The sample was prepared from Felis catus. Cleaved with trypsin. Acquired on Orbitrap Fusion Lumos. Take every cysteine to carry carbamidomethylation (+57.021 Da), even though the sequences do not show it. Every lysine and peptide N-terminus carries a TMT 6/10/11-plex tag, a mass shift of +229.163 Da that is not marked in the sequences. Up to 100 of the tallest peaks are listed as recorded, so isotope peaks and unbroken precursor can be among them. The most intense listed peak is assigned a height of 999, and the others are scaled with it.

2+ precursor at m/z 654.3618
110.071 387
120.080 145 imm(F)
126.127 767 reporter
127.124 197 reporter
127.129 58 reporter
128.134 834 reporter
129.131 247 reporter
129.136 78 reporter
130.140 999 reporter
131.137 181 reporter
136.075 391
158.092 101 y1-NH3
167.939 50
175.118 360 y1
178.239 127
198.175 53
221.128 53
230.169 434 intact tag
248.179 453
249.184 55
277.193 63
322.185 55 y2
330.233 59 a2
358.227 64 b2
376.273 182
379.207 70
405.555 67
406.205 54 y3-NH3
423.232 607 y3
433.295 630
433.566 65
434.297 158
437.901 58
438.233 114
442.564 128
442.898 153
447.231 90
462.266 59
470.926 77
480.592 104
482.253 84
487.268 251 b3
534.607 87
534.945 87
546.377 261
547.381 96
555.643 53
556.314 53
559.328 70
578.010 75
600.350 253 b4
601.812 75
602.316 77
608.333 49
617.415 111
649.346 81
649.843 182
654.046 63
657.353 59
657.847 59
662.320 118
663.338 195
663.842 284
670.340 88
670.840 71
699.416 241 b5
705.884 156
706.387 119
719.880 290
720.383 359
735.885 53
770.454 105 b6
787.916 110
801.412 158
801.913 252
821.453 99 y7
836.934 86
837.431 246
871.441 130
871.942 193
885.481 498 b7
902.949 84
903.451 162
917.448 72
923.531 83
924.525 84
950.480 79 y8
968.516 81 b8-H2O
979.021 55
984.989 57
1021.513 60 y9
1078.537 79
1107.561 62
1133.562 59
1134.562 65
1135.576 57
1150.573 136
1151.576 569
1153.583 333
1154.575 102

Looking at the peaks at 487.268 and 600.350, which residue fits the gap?
Gap: 113.082 | Match: leucine or isoleucine (L/I) | Residue mass: 113.084

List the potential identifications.
  GAEIVADTFR - 99%